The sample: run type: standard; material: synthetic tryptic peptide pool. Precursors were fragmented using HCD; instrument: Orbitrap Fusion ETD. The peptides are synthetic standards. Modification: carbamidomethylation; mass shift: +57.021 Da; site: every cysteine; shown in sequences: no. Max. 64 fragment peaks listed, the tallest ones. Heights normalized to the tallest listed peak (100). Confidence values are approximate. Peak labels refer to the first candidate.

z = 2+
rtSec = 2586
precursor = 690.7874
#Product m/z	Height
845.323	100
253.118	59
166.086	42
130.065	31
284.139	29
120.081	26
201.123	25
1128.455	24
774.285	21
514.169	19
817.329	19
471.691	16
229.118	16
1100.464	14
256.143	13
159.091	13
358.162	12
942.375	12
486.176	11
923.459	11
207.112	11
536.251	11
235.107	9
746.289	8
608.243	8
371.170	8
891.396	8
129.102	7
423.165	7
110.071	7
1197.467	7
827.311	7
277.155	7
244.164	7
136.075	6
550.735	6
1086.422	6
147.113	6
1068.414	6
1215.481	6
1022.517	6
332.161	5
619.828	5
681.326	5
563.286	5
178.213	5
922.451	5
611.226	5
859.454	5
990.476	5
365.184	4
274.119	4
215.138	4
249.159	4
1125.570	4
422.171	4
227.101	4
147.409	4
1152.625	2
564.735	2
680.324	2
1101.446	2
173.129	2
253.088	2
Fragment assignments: [(166.086, "y1 +F"), (253.118, "y2 +S"), (536.251, "y4 +PW"), (514.169, "b4"), (611.226, "b5 +P"), (774.285, "b6 +Y"), (845.323, "b7 +A"), (423.165, "b7 2+"), (942.375, "b8 +P"), (471.691, "b8 2+"), (1128.455, "b9 +W"), (564.735, "b9 2+"), (1215.481, "b10 +S"), (608.243, "b10 2+"), (235.107, "y2-H2O"), (827.311, "b7-H2O"), (1197.467, "b10-H2O"), (486.176, "a4"), (746.289, "a6"), (817.329, "a7"), (1100.464, "a9"), (253.088, "int(DH)"), (256.143, "int(PW-CO)"), (274.119, "int(WS)"), (284.139, "int(PW)"), (332.161, "int(PYA)"), (371.170, "int(PWS)"), (110.071, "immonium H"), (120.081, "immonium F"), (136.075, "immonium Y"), (159.091, "immonium W")]
Possible identities:
#1 TCDHPYAPWSF | 0.99
Calculated monoisotopic mass: 1379.5605 Da
Share of listed intensity explained: 69%
Bonds covered: 7 of 10
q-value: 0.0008